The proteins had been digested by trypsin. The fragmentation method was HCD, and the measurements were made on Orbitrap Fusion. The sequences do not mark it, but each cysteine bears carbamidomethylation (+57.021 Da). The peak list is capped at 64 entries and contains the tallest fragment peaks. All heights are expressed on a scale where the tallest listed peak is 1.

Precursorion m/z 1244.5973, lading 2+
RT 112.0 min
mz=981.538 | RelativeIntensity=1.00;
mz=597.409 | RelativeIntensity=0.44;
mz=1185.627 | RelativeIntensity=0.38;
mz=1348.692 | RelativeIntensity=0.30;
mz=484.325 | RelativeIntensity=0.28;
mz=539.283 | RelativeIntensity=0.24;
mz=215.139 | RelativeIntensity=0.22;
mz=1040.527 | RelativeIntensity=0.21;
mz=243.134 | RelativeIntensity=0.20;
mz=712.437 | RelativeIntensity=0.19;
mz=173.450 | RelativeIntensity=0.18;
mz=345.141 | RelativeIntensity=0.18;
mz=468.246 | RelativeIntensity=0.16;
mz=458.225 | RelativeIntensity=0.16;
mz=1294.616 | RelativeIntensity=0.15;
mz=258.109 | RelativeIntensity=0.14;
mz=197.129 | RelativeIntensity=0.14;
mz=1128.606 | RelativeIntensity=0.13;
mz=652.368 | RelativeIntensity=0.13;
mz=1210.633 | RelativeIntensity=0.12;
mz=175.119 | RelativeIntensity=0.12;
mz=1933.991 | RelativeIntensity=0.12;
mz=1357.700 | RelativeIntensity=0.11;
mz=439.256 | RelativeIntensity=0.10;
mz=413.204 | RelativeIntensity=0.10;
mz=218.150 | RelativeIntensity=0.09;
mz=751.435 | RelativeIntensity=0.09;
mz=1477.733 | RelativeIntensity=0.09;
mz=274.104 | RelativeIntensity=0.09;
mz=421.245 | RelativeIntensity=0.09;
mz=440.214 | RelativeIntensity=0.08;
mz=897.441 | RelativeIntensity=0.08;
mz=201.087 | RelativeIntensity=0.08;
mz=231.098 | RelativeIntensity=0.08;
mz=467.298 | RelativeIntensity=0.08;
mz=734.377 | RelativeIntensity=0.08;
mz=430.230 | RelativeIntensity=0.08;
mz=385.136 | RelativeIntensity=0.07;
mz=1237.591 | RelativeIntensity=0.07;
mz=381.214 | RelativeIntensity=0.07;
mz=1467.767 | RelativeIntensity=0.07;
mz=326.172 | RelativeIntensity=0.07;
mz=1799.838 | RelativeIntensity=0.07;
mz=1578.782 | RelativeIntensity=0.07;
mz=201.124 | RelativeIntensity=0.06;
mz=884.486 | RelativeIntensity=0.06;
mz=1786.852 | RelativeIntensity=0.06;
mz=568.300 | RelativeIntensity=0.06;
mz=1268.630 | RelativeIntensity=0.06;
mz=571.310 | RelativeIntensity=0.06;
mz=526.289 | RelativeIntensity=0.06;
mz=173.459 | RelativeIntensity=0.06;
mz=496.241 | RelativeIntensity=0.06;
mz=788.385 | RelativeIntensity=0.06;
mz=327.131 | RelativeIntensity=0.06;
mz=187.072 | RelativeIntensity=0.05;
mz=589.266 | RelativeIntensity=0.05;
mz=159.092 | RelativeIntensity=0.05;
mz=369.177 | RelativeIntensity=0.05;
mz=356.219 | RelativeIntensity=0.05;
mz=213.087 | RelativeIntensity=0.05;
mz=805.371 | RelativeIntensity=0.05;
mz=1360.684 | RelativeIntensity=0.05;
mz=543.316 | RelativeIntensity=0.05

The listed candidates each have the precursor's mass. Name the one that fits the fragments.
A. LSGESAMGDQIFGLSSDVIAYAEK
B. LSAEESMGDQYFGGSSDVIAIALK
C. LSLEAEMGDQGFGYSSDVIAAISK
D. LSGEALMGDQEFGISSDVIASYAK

D, peptide LSGEALMGDQEFGISSDVIASYAK. Match counts for b and y ions: 1 for A, 1 for B, 3 for C and 13 for D.

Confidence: 99%
What each peak is: y2 (218.150); y3 (381.214); y4 (468.246); y5 (539.283); y6 (652.368); y7 (751.435); y10 (1040.527); y12 (1210.633); y13 (1357.700); y17 (1786.852); b2 (201.124); b5 (458.225); b6 (571.310); b4-H2O (369.177); b5-H2O (440.214); a5 (430.230); a6 (543.316); GEA internal (258.109); SGE internal (274.104); SGEA internal (345.141)